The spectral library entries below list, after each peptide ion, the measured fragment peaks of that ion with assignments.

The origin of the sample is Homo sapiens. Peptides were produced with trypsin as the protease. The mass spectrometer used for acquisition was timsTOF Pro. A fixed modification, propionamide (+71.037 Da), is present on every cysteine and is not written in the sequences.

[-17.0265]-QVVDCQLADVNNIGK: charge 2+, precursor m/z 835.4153
	(204.130,12) = y(2)+
	(235.119,11)
	(244.166,11)
	(290.077,11)
	(297.158,10)
	(310.178,12) = b(3)+
	(400.131,17)
	(402.169,13)
	(412.186,12)
	(418.148,16)
	(425.206,13) = b(4)+
	(494.234,10)
	(514.194,15)
	(516.231,12)
	(519.744,10)
	(525.786,16)
	(527.781,18) = y(10)-NH3++
	(545.242,13)
	(545.301,28) = y(5)+
	(546.309,29)
	(564.292,11)
	(597.800,10)
	(599.253,42) = b(5)+
	(604.309,14)
	(615.263,10)
	(622.285,34)
	(629.813,11)
	(645.368,13)
	(650.798,10)
	(652.873,11)
	(655.329,11)
	(677.356,10)
	(724.295,10)
	(727.310,26) = b(6)+
	(736.862,11)
	(740.404,12)
	(743.354,13)
	(759.330,13)
	(759.389,16)
	(759.405,39) = y(7)+
	(759.425,14)
	(760.316,15)
	(769.334,11)
	(790.373,12)
	(791.827,10)
	(795.392,17)
	(799.432,24)
	(808.394,12)
	(820.137,10)
	(825.924,15)
	(827.898,12)
	(830.436,100) = y(8)+
	(837.396,14)
	(837.874,12)
	(840.389,40) = b(7)+
	(854.481,11)
	(929.499,12)
	(943.517,53) = y(9)+
	(944.554,13)
	(1054.556,36) = y(10)-NH3+
	(1071.571,11) = y(10)+
	(1072.583,14) = y(10)+ isotope
	(1117.493,12)
	(1276.556,13)
Estimated probability: 0.99

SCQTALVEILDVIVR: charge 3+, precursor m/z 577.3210
	(303.113,19)
	(328.187,11) = internal LDV
	(379.190,16)
	(390.143,21) = b(3)+
	(412.214,13)
	(415.249,14)
	(424.706,15)
	(439.198,15)
	(452.196,15)
	(472.249,21)
	(475.201,19)
	(481.213,15)
	(486.334,12)
	(486.344,21) = y(4)+
	(514.283,8)
	(518.211,8)
	(530.702,10)
	(543.317,14)
	(548.782,21)
	(562.227,19) = b(5)+
	(584.349,24) = y(5)-NH3+
	(601.374,100) = y(5)+
	(603.371,13)
	(605.310,21)
	(615.832,16)
	(617.284,19)
	(620.229,14)
	(659.299,12)
	(673.269,12)
	(674.370,19)
	(697.398,11)
	(714.445,29) = y(6)+
	(716.464,19)
	(756.379,12) = b(7)-H2O+
	(774.373,2) = b(7)+
	(827.586,17)
	(828.531,5)
	(829.056,13)
	(850.492,18)
	(864.384,11)
	(903.427,8) = b(8)+
	(904.429,9) = b(8)+ isotope
	(905.408,14)
	(911.391,3)
	(938.564,2) = y(8)-H2O+
	(940.583,8)
	(957.575,3)
	(1009.590,13)
	(1016.499,12) = b(9)+
	(1018.515,8)
Estimated probability: 0.99